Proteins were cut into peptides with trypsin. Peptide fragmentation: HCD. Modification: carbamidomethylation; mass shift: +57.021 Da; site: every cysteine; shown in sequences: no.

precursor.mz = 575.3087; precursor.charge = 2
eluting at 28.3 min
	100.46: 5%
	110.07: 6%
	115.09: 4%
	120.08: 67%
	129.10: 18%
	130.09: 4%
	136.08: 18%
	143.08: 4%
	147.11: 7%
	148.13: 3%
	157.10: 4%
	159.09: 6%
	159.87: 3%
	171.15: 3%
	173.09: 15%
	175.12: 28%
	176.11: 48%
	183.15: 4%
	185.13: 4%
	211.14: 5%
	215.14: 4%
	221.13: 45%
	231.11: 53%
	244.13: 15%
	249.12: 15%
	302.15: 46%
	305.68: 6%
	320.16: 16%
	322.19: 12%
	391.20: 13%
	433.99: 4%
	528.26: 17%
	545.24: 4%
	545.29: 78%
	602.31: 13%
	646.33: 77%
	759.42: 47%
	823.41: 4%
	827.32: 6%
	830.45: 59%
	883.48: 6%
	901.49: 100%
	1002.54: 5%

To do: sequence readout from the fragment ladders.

For the precursor at m/z 575.3087 in charge state 2+, the neutral mass is 1148.603 Da.

Beginning at water plus a proton (19.018), read the y ions from the C-terminus:
y1 175.12: +156.10 = R
y? 545.29: +370.17 = an open gap
y? 646.33: +101.04 = T
y? 759.42: +113.09 = L/I
y? 830.45: +71.03 = A
y? 901.49: +71.04 = A
y? 1002.54: +101.05 = T
The whole peptide (MH+) lies 147.07 above the last y ion, matching F

Starting from a proton (1.007), the b series reads from the N-terminus:
b2 249.12: +248.11 = perhaps F + T (order unknown)
b3 320.16: +71.04 = A
b4 391.20: +71.04 = A

What the steps support is FTAALT[370.17 Da]R; they leave the rest open. Each L may be isoleucine.

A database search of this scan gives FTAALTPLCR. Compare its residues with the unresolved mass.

Gap 370.17 -> PLC[Carbamidomethyl] (370.167)
The peptide's calculated mass is 1148.601 Da.

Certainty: 99%
Peak annotations:
  901.49 y8
  545.29 y4
  646.33 y5
  120.08 F immonium
  830.45 y7
  231.11 b2-H2O
  759.42 y6
  302.15 b3-H2O
  221.13 a2
  175.12 y1
  528.26 y4-NH3
  320.16 b3
  244.13 int. TAA
  249.12 b2
  173.09 int. TA
  391.20 b4
  883.48 y8-H2O
  211.14 int. PL
  1002.54 y9
  185.13 int. AL
  183.15 int. PL-CO
  215.14 int. LT
  115.09 int. AA-CO
  143.08 int. AA